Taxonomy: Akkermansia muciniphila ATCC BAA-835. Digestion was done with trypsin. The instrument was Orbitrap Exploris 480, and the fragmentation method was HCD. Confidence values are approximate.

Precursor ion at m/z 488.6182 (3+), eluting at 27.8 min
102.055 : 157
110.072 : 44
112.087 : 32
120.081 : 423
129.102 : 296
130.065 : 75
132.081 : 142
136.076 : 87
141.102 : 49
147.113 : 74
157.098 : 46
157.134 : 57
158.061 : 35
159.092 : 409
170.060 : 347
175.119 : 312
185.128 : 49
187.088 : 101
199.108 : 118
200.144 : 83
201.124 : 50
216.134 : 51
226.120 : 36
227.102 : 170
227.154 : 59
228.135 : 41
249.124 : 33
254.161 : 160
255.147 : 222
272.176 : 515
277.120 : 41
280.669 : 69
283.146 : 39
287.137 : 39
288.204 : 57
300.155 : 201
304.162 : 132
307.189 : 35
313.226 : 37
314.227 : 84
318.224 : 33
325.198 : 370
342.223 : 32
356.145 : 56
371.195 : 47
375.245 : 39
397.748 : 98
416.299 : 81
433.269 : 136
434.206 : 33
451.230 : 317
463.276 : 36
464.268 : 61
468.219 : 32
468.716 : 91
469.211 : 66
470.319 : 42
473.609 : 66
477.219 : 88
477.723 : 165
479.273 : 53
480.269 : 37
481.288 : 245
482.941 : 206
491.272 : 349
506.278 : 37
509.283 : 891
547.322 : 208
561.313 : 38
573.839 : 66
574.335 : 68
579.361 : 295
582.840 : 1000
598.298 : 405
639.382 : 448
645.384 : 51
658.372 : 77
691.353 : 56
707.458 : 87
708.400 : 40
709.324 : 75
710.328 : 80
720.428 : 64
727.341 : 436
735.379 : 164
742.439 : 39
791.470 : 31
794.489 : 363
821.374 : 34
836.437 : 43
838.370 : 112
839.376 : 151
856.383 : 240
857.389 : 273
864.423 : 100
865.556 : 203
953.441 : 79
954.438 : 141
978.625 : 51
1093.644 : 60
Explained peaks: 175.119 = y1 | 288.204 = y2 | 416.299 = y3 | 579.361 = y4 | 707.458 = y5 | 794.489 = y6 | 397.748 = y6^2 | 433.269 = y7^2 | 1093.644 = y9 | 547.322 = y9^2 | 582.840 = y10^2 | 639.382 = y11^2 | 573.839 = y10-H2O^2 | 574.335 = y10-NH3^2 | 468.219 = b4-H2O | 272.176 = a2 | 482.941 = p-NH3^3 | 300.155 = int(IAD) | 371.195 = int(ADLA) | 112.087 = imm. R-NH3 | 136.076 = imm. Y | 159.092 = imm. W
Assignment: WIADLASKYKIR 0.98
Modified residues: none
Explained intensity: 34%
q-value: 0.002
Organism: Akkermansia muciniphila
Neutral mass: 1462.833 Da
Probably mixed in: RPAPSPEEFFER [z=3] - 254.161 = b2 | 304.162 = y2 | 325.198 = b3 | 451.230 = y3 | 509.283 = b5 | 598.298 = y4 | 727.341 = y5 | 735.379 = b7 | 856.383 = y6 | 864.423 = b8 | 953.441 = y7